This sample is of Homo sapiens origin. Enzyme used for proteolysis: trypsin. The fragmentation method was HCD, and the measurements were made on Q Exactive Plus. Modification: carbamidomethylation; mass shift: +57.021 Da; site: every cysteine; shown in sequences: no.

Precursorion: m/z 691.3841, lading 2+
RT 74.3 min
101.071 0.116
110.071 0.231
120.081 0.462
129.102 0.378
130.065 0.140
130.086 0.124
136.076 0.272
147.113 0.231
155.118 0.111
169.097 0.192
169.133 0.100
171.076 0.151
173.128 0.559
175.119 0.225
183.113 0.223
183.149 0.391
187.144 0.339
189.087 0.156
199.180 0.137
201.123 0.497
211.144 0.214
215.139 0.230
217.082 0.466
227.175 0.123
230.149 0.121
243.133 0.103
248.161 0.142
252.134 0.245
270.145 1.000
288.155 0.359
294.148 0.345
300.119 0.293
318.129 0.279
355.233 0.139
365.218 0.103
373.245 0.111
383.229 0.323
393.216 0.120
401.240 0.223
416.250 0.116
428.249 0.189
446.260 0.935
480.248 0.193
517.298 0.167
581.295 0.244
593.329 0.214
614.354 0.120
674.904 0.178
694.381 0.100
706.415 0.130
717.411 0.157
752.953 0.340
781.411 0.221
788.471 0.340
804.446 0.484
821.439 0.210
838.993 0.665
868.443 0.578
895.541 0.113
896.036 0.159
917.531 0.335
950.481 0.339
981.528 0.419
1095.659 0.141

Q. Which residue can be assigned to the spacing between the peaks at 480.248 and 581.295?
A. The spacing of 101.047 matches threonine (T), whose residue mass is 101.048.

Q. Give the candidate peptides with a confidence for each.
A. ISSILSSLTSVM(+15.99)K
Confidence: secure, 99%
Runners-up: nothing close

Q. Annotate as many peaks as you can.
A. 270.145 (b3-H2O), 868.443 (y8), 173.128 (a2), 201.123 (b2), 804.446 (y8-CH4SO), 981.528 (y9), 129.102 (y1-H2O), 288.155 (b3), 294.148 (y2), 917.531 (y9-CH4SO), 383.229 (b4-H2O), 581.295 (y5), 147.113 (y1), 183.113 (b2-H2O), 401.240 (b4), 781.411 (y7), 480.248 (y4), 517.298 (y5-CH4SO), 717.411 (y7-CH4SO), 130.086 (y1-NH3), 230.149 (y2-CH4SO), 393.216 (y3), 416.250 (y4-CH4SO), 373.245 (a4), 694.381 (y6)

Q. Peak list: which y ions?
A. y1, y2, y3, y4, y5, y6, y7, y8 and y9.

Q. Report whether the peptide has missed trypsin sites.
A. Count: 0.

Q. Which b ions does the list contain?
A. b2, b3 and b4.

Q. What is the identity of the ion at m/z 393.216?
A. The peak at m/z 393.216 is y3: the last 3 residues (VMK), charge 1+.